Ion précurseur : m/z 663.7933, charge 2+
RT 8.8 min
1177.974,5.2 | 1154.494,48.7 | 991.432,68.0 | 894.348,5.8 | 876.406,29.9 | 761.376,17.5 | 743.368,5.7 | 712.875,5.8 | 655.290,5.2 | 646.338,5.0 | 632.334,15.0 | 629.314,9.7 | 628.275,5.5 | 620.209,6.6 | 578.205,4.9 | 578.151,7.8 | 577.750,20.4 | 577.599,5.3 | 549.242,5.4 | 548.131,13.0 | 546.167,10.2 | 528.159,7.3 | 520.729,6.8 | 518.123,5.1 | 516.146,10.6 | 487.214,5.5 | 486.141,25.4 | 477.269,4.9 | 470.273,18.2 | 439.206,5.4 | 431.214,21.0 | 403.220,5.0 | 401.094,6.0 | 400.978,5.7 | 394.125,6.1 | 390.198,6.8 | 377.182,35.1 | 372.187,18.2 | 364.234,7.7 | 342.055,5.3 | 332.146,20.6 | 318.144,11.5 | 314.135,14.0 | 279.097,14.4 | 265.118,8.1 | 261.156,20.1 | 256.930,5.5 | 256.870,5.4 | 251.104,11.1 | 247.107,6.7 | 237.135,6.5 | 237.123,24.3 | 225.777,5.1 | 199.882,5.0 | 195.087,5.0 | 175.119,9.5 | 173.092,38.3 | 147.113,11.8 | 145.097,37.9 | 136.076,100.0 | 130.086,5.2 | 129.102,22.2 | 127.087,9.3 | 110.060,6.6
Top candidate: ATYDDEK[+114.0429]ENK
Confidence in the match: 99%
Monoisotopic mass: 1325.5735 Da
Intensity explained: 61%
Bond coverage: 9 of 9
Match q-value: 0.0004
From protein: Synaptic vesicle transporter SVOP and related transporters (Major facilitator superfamily) (A0A0F7SPV3)
Position in protein: 545-554
Taxon: Phaffia rhodozyma
Precursor neutral mass: 1325.572 Da
Fragment matches: 129.102 = y1-H2O; 130.086 = y1-NH3; 136.076 = Y immonium; 145.097 = a2; 147.113 = y1; 173.092 = b2; 237.123 = internal TY-CO; 247.107 = internal TY-H2O; 251.104 = internal YD-CO; 261.156 = y2; 265.118 = internal TY; 279.097 = internal YD; 318.144 = b3-H2O; 372.187 = y3-H2O; 390.198 = y3; 394.125 = internal YDD; 487.214 = y7-H2O^2+; 577.750 = y8^2+; 628.275 = y9^2+; 632.334 = y4; 743.368 = y5-H2O; 761.376 = y5; 876.406 = y6; 991.432 = y7; 1154.494 = y8

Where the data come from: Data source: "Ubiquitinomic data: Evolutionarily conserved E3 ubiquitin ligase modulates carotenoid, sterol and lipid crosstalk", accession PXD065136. The sample was obtained from Phaffia rhodozyma. The digest was prepared with trypsin. Spectra were recorded on Q Exactive HF-X using HCD fragmentation.